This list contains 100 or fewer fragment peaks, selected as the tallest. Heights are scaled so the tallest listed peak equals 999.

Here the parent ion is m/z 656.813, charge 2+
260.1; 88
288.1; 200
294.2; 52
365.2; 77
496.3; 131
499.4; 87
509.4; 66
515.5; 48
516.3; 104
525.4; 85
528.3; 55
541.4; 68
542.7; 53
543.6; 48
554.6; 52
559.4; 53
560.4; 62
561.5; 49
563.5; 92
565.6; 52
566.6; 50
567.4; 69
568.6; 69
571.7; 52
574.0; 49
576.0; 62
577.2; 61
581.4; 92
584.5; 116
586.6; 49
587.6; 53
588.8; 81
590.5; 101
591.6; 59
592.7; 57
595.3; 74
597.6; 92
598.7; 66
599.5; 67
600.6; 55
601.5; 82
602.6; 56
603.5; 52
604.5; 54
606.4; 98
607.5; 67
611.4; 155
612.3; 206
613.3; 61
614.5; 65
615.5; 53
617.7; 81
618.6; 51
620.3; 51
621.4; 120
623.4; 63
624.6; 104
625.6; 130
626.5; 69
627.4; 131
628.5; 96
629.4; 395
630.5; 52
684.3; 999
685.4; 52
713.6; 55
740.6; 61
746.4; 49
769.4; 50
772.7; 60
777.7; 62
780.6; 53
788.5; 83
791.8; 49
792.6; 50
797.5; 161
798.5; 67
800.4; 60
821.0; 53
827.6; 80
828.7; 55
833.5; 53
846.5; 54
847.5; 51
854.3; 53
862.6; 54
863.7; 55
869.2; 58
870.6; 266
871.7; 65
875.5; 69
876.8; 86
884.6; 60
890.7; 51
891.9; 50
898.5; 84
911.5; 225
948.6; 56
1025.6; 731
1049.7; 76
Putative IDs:
1. TWNNIGMMAFK (99%)
Mods: none | Chemical formula: C59H89N15O15S2 | Share of listed intensity explained: 44% | Bond coverage: 9 of 10 | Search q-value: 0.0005 | Neutral mass: 1311.611 Da | Residues the ladder does not order: F10-K11
Peak assignments:
m/z 294.2: y2
m/z 365.2: y3
m/z 496.3: y4
m/z 627.4: y5
m/z 684.3: y6
m/z 797.5: y7
m/z 911.5: y8
m/z 1025.6: y9
m/z 606.4: y10++
m/z 288.1: b2
m/z 516.3: b4
m/z 629.4: b5
m/z 499.4: b4-NH3
m/z 611.4: b5-H2O
m/z 612.3: b5-NH3
m/z 800.4: b7-NH3
m/z 260.1: a2
m/z 613.3: b5-NH3 isotope
m/z 630.5: b5 isotope
m/z 685.4: y6 isotope
m/z 798.5: y7 isotope

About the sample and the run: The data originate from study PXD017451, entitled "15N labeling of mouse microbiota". Sample conditions: organism: Mus musculus gut microbiota; material: stool; treatment: 15N-labelled diet; mixture: labelled sample plus unlabelled day 0 reference. The proteins underwent trypsin digestion. MS2 spectra: CID, acquired on LTQ Orbitrap Elite. Fragment m/z values are accurate only to about 0.5.